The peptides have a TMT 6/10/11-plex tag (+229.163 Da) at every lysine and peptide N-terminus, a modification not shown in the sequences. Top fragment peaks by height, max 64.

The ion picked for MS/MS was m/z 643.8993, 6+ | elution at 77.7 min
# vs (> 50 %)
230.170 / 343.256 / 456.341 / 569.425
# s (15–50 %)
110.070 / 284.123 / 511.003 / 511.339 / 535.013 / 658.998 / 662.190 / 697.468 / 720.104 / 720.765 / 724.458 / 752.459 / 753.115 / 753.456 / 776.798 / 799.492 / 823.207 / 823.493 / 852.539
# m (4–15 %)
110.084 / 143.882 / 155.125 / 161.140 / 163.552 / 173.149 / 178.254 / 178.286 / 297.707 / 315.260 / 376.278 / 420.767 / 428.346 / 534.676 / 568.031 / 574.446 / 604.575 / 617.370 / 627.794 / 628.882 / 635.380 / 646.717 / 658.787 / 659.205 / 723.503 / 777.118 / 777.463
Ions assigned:
y1 +K: 376.278
y4 +TSA: 635.380
y7^2 +TKY: 628.882
y14^3: 720.104
y15^3 +V: 753.115
y16^3 +A: 776.798
b1 +L: 343.256
b2 +L: 456.341
b3 +L: 569.425
b5 +PG: 723.503
b6 +E: 852.539
b9^2 +LAK: 697.468
b10^3 +H: 511.003
b11^3 +A: 534.676
a1: 315.260
a2: 428.346
Imm-H: 110.070
cleaved tag: 230.170
b10^3 M+1: 511.339
b11^3 M+1: 535.013
y15^3 M+1: 753.456
Candidates, best first: {"LLLPGELAKHAVSEGTKAVTKYTSAK": "90%"}
Modifications: only the fixed ones; Chemical formula: C162[13C]20H306N37[15N]5O47; Intensity explained: 64%; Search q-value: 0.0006; Order not fixed by the main ion series: P4-G5, L7-K9, S13-V19, T20-Y22, T23-A25

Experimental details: Species in the dataset: Homo sapiens and Rattus norvegicus. The digesting enzyme was Arg-C. Fragmentation by HCD; spectra measured on Orbitrap Fusion Lumos.